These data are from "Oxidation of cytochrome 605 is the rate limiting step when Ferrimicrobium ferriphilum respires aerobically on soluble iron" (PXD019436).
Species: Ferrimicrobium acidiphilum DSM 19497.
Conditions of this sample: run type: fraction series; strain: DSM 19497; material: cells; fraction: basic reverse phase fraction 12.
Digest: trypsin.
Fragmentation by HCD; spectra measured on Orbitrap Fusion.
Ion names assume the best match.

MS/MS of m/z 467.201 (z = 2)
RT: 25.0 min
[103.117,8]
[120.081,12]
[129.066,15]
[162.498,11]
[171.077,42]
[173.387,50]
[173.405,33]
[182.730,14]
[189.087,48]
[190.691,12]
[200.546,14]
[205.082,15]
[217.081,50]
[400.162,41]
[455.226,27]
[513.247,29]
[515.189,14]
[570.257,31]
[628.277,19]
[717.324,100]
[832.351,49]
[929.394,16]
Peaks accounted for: 205.082: y2, 455.226: y4, 570.257: y5, 717.324: y6, 832.351: y7, 217.081: b2, 189.087: a2, 400.162: FDH internal, 513.247: FDHI internal, 515.189: DFDH internal, 120.081: Imm-F
Best hit: TDFDHIGE - 99%
Formula: C40H56N10O16
Monoisotopic mass: 932.3876 Da
Bond coverage: 5 of 7
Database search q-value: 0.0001
Protein match: SCP-2 sterol transfer family protein (FEAC_01520, A0A0D8FY64)
Protein positions: 147-154
Observed mass: 932.387 Da